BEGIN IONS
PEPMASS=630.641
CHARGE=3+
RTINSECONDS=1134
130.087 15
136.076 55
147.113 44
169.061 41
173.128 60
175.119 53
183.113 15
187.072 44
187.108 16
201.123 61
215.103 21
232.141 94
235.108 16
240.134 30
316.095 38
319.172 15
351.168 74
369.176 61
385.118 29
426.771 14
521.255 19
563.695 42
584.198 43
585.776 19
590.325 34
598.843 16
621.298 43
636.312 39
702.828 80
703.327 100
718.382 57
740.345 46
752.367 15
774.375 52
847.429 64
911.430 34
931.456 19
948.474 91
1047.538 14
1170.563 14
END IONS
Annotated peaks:
* 175.119 = y1+ +R
* 232.141 = y2+ +G
* 703.327 = y6+
* 774.375 = y7+ +A
* 911.430 = y8+ +H
* 1170.563 = y11+ +TGT
* 585.776 = y11++
* 621.298 = y12++ +A
* 702.828 = y13++ +Y
* 752.367 = y14++ +V
* 187.072 = b2+ +EG
* 169.061 = b2-H2O+
* 369.176 = b4-H2O+
* 173.128 = int(VT-CO)
* 183.113 = int(VT-H2O)
* 201.123 = int(VT)
* 235.108 = int(YA)
* 136.076 = imm Y
Candidates:
1) EGVTVYATGTHAQVEDGR (99%)
PTMs: none
Theoretical neutral mass: 1888.8915 Da
Matched intensity: 52%
Bonds covered: 10 of 17
Protein match: Pyrroline-5-carboxylate reductase 1, mitochondrial (Pycr1, Q922W5)
Location: 130-147
Observed mass: 1888.901 Da

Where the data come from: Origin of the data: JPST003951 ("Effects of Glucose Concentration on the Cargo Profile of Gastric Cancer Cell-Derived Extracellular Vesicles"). In terms of species, the sample is from Mus musculus. Conditions of this sample: strain: GAN-KP gastric cancer cells; material: extracellular vesicles from conditioned medium. Proteins were digested with trypsin. Instrument | Q Exactive.